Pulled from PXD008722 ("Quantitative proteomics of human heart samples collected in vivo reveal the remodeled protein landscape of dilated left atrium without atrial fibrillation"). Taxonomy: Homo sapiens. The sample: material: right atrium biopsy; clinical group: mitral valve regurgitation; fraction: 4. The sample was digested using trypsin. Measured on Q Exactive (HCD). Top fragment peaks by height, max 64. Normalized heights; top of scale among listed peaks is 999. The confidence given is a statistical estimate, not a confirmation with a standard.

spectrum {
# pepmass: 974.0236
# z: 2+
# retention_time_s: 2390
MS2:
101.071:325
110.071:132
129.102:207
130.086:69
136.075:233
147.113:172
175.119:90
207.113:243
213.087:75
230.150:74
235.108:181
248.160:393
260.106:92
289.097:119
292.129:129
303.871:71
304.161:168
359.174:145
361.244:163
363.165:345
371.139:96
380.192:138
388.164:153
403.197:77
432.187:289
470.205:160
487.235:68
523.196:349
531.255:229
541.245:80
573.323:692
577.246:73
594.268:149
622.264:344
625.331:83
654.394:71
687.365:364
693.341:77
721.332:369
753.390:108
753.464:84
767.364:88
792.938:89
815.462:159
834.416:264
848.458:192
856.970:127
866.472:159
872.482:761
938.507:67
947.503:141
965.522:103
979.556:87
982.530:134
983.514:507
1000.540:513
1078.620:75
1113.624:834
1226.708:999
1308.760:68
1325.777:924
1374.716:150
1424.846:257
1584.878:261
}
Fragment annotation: 101.071 is Q immonium; 129.102 is y1-H2O; 130.086 is y1-NH3; 136.075 is Y immonium; 147.113 is y1; 207.113 is a2; 213.087 is PD internal; 230.150 is y2-H2O; 235.108 is b2; 248.160 is y2; 260.106 is C[+57.0215]V internal; 289.097 is QC[+57.0215] internal; 292.129 is YQ internal; 359.174 is C[+57.0215]VV internal; 361.244 is y3; 363.165 is b3; 388.164 is QC[+57.0215]V internal; 487.235 is QC[+57.0215]VV internal; 523.196 is b4; 573.323 is y5; 594.268 is a5; 622.264 is b5; 687.365 is y6; 693.341 is a6; 721.332 is b6; 792.938 is y14++; 815.462 is y7; 834.416 is b7; 848.458 is y15-NH3++; 856.970 is y15++; 872.482 is y8; 938.507 is y16++; 947.503 is b8; 982.530 is y9-H2O; 983.514 is y9-NH3; 1000.540 is y9; 1113.624 is y10; 1226.708 is y11; 1308.760 is y12-NH3; 1325.777 is y12; 1374.716 is b12; 1424.846 is y13; 1584.878 is y14
Sequence: AYQC[+57.0215]VVLLQGKNPDITK
Confidence: very strong
Mods: carbamidomethylation on C4; Mass error: +1.6 ppm; Intensity explained: 83%; Bonds covered: 15 of 16; Protein match: Arginine--tRNA ligase, cytoplasmic (RARS1, P54136); Precursor neutral mass: 1946.033 Da; Residues the ladder does not order: P13-D14